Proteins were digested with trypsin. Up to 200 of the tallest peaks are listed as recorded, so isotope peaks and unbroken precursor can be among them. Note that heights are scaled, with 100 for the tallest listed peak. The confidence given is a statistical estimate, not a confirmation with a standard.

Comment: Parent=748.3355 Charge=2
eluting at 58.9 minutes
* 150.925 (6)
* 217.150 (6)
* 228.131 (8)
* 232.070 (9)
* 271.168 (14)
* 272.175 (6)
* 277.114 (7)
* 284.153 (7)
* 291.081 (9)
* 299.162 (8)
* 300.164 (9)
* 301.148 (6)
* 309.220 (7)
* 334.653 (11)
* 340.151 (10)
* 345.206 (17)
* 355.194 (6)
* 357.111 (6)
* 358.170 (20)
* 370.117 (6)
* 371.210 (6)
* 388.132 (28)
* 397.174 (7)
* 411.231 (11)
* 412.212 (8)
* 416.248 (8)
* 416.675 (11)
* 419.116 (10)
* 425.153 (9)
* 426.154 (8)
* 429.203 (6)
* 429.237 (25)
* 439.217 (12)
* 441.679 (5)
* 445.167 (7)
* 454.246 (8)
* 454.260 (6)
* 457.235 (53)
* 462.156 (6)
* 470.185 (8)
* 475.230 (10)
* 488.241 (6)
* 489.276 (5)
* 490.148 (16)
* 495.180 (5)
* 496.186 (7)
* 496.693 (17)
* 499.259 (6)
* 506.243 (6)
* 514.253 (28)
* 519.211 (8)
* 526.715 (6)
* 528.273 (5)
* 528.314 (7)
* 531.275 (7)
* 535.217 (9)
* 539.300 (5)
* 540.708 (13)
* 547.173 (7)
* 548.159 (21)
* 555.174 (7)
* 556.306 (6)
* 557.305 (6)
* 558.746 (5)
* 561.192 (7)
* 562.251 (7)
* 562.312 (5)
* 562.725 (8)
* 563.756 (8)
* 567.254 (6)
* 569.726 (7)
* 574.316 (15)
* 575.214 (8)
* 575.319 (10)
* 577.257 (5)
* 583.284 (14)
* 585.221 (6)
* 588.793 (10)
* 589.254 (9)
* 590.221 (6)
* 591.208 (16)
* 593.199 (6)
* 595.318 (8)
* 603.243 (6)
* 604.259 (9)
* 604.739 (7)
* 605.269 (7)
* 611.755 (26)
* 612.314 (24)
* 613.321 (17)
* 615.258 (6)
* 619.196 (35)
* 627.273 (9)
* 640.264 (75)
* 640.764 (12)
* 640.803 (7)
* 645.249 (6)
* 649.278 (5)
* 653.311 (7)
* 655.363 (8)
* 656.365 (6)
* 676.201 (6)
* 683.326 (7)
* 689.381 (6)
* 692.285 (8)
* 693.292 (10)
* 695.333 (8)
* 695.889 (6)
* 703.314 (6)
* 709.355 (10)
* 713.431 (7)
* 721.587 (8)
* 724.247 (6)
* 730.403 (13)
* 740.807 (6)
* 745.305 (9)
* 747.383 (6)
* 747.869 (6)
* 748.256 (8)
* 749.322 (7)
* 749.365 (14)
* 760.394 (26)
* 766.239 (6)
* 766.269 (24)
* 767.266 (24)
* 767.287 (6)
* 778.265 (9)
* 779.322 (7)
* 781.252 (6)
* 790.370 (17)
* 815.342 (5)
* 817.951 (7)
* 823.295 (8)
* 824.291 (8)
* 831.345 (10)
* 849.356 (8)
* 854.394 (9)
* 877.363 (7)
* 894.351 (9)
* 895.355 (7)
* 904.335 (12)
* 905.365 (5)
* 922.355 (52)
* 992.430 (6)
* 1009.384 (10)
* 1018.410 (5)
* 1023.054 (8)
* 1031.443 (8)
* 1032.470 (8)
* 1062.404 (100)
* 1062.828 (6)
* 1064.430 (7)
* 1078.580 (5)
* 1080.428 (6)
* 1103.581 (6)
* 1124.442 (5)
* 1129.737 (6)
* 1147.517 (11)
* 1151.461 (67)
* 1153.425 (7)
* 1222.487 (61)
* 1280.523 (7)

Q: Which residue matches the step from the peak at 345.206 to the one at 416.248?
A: The two peaks differ by 71.042; this matches alanine (A), residue mass 71.037.

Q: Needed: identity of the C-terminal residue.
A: V, that is, valine.

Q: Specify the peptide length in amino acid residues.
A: The peptide is 15 residues long.

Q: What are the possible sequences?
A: {"AC[+57.0215]EEEFGVSAAAGVV": 0.99}

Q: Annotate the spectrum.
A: y2 (217.150); internal AGV (228.131); b2 (232.070); internal SAAA (301.148); y4 (345.206); internal EEE (388.132); y5 (416.248); b4 (490.148); internal C[+57.0215]EEE (548.159); y7-H2O (556.306); y7 (574.316); y7 13C (575.319); a5 (591.208); b5 (619.196); y8-H2O (655.363); y8-H2O 13C (656.365); y9 (730.403); b6 (766.269); b6 13C (767.266); b7 (823.295); b8-H2O (904.335); b8 (922.355); b9 (1009.384); b10-H2O (1062.404); b10 (1080.428); b11 (1151.461); b12 (1222.487)

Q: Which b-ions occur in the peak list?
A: b2, b4, b5, b6, b7, b8, b9, b10, b11 and b12.